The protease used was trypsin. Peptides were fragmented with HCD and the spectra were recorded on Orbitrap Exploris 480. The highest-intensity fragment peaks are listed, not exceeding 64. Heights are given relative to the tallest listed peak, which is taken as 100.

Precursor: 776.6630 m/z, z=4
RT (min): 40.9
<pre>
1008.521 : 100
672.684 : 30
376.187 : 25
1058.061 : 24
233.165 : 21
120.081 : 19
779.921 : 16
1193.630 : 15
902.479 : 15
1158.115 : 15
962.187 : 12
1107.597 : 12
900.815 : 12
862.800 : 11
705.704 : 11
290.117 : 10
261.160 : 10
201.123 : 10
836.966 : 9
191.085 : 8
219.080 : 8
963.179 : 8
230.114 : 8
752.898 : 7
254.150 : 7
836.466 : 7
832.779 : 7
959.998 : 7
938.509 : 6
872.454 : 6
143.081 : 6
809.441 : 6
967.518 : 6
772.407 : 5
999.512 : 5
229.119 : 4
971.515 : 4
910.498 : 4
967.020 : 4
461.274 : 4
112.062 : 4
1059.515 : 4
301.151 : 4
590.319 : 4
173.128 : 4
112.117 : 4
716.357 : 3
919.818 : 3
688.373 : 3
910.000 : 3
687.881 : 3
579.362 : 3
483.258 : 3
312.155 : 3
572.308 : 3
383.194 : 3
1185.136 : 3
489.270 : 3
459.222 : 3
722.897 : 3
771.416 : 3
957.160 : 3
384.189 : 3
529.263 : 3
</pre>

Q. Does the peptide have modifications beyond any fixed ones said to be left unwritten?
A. No.

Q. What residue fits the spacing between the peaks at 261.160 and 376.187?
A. Difference 115.027, in line with aspartate (D) (residue mass 115.027).

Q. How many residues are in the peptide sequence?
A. The peptide is 27 residues long.

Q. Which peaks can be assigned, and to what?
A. 579.36 y10++, 688.37 y12++ +CD, 752.90 y13++ +E, 809.44 y14++ +L, 902.48 y15++ +W, 960.00 y16++ +D, 1008.52 y17++ +P, 672.68 y17+++, 1058.06 y18++ +V, 705.70 y18+++, 1107.60 y19++ +V, 1158.12 y20++ +T, 772.41 y20+++, 1193.63 y21++ +A, 872.45 y23+++ +TQ, 261.16 b2 +FL, 376.19 b3 +D, 489.27 b4 +L, 590.32 b5 +T, 999.51 y17-H2O++, 572.31 b5-H2O, 971.52 b9-H2O, 233.17 a2, 461.27 a4, 173.13 TV-CO internal, 201.12 TV internal, 229.12 LD internal, 230.11 TQ internal, 301.15 TQA internal, 312.16 VPD internal, 120.08 immonium F

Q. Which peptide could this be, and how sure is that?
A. {"FLDLTQATVVPDWLECDRDKLTGKIAR": 0.99}

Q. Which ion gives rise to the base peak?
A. At m/z 1008.521: y17++, corresponding to the last 17 residues (PDWLECDRDKLTGKIAR), charge 2+.

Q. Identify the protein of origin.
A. Small ribosomal subunit protein uS4 (rpsD, B2UNG3), residues 155 to 181.

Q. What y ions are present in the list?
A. y10, y12, y13, y14, y15, y16, y17, y18, y19, y20, y21 and y23.